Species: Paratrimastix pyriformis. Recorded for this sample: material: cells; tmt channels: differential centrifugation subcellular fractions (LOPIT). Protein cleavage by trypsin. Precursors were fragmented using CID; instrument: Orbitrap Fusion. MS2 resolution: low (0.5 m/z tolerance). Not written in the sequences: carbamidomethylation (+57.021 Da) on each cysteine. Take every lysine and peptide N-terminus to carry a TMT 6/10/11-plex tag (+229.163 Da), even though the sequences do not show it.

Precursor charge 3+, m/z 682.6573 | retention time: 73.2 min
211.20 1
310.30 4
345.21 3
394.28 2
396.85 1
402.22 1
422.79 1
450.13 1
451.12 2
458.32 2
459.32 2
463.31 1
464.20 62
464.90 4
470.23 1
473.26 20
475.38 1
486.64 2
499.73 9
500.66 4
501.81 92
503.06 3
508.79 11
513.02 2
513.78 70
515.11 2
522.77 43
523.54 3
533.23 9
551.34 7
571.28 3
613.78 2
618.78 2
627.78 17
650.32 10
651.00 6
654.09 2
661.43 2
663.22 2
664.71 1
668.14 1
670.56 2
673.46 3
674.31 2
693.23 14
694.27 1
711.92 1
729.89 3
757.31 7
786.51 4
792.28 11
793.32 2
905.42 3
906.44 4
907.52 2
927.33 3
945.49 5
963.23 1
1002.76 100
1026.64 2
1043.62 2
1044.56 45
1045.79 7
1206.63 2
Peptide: HEMCGTVPIVCPTCR (prob. 99%)
PTMs: only the fixed ones; Formula: C81[13C]4H141N24[15N]O25S4; Theoretical neutral mass: 2044.9518 Da; Precursor mass error: -0.8 ppm; Share of listed intensity explained: 71%; Bond coverage: 6 of 14; Protein: RING-type domain-containing protein (PAPYR_2627, A0ABQ8UUW8); Position in protein: 1452-1466; Taxon: Paratrimastix pyriformis; Order not fixed by the main ion series: H1-T6, P12-R15
Peak labels: y4 at 533.23 | y5 at 693.23 | y6 at 792.28 | y7 at 905.42 | y8 at 1002.76 | y8 2+ at 501.81 | y9 2+ at 551.34 | b6 at 945.49 | b6 2+ at 473.26 | b7 at 1044.56 | b7 2+ at 522.77 | b8 2+ at 571.28 | b9 2+ at 627.78 | b11 2+ at 757.31 | b7-H2O at 1026.64 | b7-H2O 2+ at 513.78 | y5 M+1 at 694.27 | y6 M+1 at 793.32